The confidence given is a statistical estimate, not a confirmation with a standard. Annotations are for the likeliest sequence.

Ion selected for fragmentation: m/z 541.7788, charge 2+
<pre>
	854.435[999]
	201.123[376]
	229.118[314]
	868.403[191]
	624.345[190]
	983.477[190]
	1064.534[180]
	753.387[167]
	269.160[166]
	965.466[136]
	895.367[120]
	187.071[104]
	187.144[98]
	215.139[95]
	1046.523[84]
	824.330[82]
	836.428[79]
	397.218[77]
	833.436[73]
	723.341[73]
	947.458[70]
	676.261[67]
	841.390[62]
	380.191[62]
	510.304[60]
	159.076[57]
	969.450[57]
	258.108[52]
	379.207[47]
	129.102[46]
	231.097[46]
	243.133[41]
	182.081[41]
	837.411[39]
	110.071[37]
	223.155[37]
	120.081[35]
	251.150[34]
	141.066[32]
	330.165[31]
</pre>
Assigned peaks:
mz,ion
269.160,y2 +HL
397.218,y3 +Q
510.304,y4 +I
624.345,y5 +N
753.387,y6 +E
854.435,y7 +T
983.477,y8 +E
229.118,b2 +VE
330.165,b3 +T
251.150,y2-H2O
379.207,y3-H2O
380.191,y3-NH3
836.428,y7-H2O
837.411,y7-NH3
965.466,y8-H2O
201.123,a2
231.097,int. ET
110.071,imm(H)
Top candidate: VETENIQHL
P(correct): 0.99
PTMs: none; Precursor error: +2.5 ppm; Bond coverage: 7 of 8; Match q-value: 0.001; Source protein: TGF-beta-activated kinase 1 and MAP3K7-binding protein 2 (TAB2, Q9NYJ8); Location: 498-506; Organism: Homo sapiens; Precursor neutral mass: 1081.543 Da; Residues whose order the peaks leave open: H8-L9

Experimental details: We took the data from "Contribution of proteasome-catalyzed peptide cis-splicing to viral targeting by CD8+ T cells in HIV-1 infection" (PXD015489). Species sampled: Homo sapiens. Conditions of this sample: strain: C8166; material: T cell line cells; treatment: HIV-1 IIIB infection; extract: HLA class I-bound peptides (W6/32 immunoprecipitation). Prep note: protease digestion skipped. The spectra were recorded on Orbitrap Fusion Lumos.